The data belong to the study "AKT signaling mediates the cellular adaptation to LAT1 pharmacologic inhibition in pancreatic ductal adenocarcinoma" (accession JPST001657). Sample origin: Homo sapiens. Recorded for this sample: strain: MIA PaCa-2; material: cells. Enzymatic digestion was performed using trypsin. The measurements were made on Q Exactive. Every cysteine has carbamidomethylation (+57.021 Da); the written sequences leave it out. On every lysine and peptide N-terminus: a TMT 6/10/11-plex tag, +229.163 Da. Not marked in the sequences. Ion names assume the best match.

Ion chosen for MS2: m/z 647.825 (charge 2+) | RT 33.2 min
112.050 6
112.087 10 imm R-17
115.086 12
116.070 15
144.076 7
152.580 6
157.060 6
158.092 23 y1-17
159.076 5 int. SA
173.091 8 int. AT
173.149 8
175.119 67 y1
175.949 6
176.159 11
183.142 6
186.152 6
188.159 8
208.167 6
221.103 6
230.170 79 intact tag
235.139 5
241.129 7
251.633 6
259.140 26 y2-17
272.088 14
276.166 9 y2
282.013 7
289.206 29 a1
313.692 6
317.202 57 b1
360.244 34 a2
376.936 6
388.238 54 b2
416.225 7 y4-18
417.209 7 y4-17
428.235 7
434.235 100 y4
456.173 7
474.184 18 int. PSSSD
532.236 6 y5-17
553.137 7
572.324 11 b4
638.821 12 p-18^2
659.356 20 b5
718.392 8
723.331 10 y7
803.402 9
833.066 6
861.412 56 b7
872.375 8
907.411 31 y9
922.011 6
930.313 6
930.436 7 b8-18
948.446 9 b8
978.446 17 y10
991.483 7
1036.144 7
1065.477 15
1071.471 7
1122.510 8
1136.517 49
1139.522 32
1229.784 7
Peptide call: SAPSSSDSATR, 99%
Modified residues: only the fixed ones | Formula: C48[13C]4H88N15[15N]O22 | Calculated mass: 1293.6364 Da | Protein match: Serine/threonine-protein phosphatase 6 regulatory subunit 1 (PPP6R1, Q9UPN7) | Location: 813-823 | Organism: Homo sapiens | Measured neutral mass: 1293.635 Da